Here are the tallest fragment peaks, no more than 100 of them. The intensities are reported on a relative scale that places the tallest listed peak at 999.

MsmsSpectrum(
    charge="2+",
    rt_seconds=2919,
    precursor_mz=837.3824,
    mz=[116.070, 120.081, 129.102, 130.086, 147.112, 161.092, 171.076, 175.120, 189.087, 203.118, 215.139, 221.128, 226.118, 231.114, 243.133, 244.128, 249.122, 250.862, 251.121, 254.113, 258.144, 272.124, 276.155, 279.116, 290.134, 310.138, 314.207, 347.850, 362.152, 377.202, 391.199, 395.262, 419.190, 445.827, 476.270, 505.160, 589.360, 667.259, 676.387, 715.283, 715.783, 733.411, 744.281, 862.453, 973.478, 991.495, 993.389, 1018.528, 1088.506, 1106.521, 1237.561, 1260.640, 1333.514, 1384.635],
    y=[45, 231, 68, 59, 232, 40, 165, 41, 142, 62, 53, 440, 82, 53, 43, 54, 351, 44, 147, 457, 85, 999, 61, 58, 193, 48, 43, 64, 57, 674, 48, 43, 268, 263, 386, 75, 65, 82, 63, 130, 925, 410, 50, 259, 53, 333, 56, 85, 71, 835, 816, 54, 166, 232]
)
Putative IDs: {"STTFMDEEGSIVTEK": "99%"}
Elemental formula: C70H112N16O29S; Explained intensity: 73%; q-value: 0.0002; Stretches of unproven order: S1-T2
Assigned peaks:
147.11 → y1
276.16 → y2
377.20 → y3
476.27 → y4
589.36 → y5
676.39 → y6
733.41 → y7
862.45 → y8
991.50 → y9
1106.52 → y10
1237.56 → y11
1384.64 → y12
189.09 → b2
290.13 → b3
129.10 → y1-H2O
130.09 → y1-NH3
258.14 → y2-H2O
973.48 → y9-H2O
1088.51 → y10-H2O
171.08 → b2-H2O
272.12 → b3-H2O
419.19 → b4-H2O
161.09 → a2
221.13 → internal TF-CO
231.11 → internal TF-H2O
249.12 → internal TF
251.12 → internal FM-CO
279.12 → internal FM
314.21 → internal IVT
505.16 → internal MDEE
120.08 → F immonium

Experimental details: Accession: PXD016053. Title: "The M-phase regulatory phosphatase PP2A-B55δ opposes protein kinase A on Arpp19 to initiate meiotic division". Species: Xenopus laevis. Proteolytic enzyme: trypsin. Source instrument: Q Exactive Plus.